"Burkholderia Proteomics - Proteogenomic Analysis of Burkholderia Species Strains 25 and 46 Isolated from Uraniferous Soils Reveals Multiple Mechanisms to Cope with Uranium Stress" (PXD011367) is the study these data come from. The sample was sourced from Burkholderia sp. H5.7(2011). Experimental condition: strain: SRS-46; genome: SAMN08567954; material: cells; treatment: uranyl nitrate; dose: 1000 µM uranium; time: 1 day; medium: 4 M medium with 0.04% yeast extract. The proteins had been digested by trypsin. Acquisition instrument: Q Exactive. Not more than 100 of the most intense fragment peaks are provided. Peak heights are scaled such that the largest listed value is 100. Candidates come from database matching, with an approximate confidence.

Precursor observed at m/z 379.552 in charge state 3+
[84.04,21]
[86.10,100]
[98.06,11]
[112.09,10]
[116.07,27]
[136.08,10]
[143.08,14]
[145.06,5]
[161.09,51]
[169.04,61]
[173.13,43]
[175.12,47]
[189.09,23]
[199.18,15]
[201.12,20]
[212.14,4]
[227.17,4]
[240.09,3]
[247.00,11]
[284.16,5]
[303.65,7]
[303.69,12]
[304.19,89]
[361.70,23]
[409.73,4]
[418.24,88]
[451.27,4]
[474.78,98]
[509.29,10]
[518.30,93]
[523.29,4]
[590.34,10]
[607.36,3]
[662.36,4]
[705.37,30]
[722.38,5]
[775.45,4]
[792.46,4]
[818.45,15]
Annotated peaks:
mz,ion
86.10,imm. L/I
474.78,y(7)²⁺
518.30,y(8)²⁺
304.19,y(4)²⁺
418.24,y(6)²⁺
161.09,a(2)
175.12,y(1)
173.13,internal SL-CO
705.37,y(5)-NH3
361.70,y(5)²⁺
189.09,b(2)
201.12,internal SL
199.18,internal LL-CO
818.45,y(6)-NH3
590.34,y(4)-NH3
112.09,imm. R-NH3
136.08,imm. Y
509.29,y(8)-H2O²⁺
284.16,b(3)-H2O
409.73,y(6)-NH3²⁺
227.17,internal LL
607.36,y(4)
Call: TSLLDYIRR
Conf.: near certain
Modified residues: none; Explained intensity: 80%; Measured neutral mass: 1135.634 Da; Order taken from the database: Y6-R8